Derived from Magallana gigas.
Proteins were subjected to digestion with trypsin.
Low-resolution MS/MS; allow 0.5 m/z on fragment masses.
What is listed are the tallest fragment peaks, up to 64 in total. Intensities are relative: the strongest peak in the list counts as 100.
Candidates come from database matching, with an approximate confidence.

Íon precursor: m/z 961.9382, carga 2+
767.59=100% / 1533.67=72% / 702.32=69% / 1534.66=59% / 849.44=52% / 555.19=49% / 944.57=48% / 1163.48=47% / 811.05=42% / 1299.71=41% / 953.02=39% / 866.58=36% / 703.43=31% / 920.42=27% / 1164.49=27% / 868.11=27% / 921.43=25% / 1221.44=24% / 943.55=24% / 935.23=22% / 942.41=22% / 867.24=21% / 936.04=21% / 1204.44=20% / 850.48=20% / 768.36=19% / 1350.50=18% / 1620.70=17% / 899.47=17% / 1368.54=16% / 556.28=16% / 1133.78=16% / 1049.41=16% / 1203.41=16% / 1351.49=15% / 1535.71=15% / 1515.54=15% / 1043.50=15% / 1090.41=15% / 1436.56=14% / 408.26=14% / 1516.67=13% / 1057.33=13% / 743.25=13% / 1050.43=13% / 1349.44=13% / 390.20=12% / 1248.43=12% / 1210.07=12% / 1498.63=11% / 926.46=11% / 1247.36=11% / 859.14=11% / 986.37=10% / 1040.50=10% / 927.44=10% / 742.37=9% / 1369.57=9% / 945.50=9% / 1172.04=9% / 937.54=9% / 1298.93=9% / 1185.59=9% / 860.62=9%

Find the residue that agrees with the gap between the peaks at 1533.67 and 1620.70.
A gap of 87.03 fits serine (S), residue mass 87.03.

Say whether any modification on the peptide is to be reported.
No.

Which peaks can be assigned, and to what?
390.20 is b4 or y3-H2O, 408.26 is y3, 555.19 is y4, 702.32 is y5, 703.43 is y5 isotope, 742.37 is b7-H2O, 743.25 is b7-NH3, 767.59 is y12^2+, 811.05 is y13^2+, 849.44 is y6, 850.48 is y6 isotope, 868.11 is y14^2+, 920.42 is y7, 953.02 is precursor-H2O^2+, 986.37 is b9-NH3, 1049.41 is y8, 1050.43 is y8 isotope, 1057.33 is b10-NH3, 1163.48 is y9, 1164.49 is y9 isotope, 1203.41 is b11-H2O, 1204.44 is b11-NH3, 1221.44 is b11, 1350.50 is b12-H2O, 1368.54 is b12, 1369.57 is b12 isotope, 1436.56 is y11, 1498.63 is b13-NH3, 1515.54 is b13, 1533.67 is y12, 1534.66 is y12 isotope, 1620.70 is y13

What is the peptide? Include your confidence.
{"STNSPSWNEAFFFNFK": "very strong, 99%"}

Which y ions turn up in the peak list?
y3, y4, y5, y6, y7, y8, y9, y11, y12, y13 and y14.

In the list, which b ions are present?
b11, b12 and b13.

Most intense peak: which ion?
Assignment for m/z 767.59: y12^2+, i.e. the last 12 residues (PSWNEAFFFNFK), charge 2+.

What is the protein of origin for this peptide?
C2 domain-containing protein (A0A8W8J0S9), residues 250 to 265; it is shared, with other genes numbering 3.